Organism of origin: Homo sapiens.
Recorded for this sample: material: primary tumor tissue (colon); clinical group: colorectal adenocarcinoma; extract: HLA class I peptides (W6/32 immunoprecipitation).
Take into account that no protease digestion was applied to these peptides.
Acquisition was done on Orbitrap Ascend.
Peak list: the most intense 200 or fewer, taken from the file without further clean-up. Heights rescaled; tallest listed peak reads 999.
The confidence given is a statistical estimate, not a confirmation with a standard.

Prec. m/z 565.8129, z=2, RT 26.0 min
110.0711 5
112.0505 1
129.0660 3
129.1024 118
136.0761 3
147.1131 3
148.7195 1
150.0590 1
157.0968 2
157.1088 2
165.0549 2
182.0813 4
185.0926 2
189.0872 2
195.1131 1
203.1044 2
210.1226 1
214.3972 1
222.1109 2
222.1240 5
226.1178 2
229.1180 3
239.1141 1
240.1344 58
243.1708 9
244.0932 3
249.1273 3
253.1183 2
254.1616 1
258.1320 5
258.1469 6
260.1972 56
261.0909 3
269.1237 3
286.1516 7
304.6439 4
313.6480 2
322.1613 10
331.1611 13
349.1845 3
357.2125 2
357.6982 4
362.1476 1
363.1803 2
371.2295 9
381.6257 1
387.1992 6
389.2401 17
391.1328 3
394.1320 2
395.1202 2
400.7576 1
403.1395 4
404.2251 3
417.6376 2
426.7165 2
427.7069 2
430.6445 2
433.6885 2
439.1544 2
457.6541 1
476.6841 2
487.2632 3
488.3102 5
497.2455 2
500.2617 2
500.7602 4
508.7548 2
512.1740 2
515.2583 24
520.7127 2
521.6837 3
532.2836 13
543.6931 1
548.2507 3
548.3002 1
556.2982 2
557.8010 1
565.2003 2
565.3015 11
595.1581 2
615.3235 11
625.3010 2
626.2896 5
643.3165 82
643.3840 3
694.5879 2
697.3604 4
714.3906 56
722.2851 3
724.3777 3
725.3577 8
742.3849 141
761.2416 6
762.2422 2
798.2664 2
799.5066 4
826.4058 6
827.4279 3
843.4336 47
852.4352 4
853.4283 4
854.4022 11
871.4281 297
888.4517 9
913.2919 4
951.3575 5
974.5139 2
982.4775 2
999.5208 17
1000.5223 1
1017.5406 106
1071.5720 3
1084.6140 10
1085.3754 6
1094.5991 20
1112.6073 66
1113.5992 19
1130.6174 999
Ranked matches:
1. RETQQVEKL (high, 90%)
2. RTEAANVEKI (very low, 10%)
Another sequence also explains some of the peaks.
Modifications: none | Chemical formula: C47H83N15O17 | Error: +1.9 ppm | Backbone bonds with an ion: 8 of 8 | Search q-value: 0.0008 | Protein's organism: Homo sapiens | Precursor neutral mass: 1129.611 Da
Marked peaks for the first candidate: {"260.1972": "y2", "389.2401": "y3", "488.3102": "y4", "974.5139": "y8", "286.1516": "b2", "387.1992": "b3", "515.2583": "b4", "258.1320": "b4++", "643.3165": "b5", "322.1613": "b5++", "742.3849": "b6", "871.4281": "b7", "999.5208": "b8", "500.2617": "b8++", "243.1708": "y2-NH3", "371.2295": "y3-H2O", "269.1237": "b2-NH3", "497.2455": "b4-H2O", "249.1273": "b4-H2O++", "625.3010": "b5-H2O", "626.2896": "b5-NH3", "313.6480": "b5-NH3++", "724.3777": "b6-H2O", "725.3577": "b6-NH3", "363.1803": "b6-NH3++", "854.4022": "b7-NH3", "427.7069": "b7-NH3++", "487.2632": "a4", "615.3235": "a5", "714.3906": "a6", "843.4336": "a7", "1130.6174": "prec", "357.2125": "internal-VEK", "1000.5223": "b8 13C"}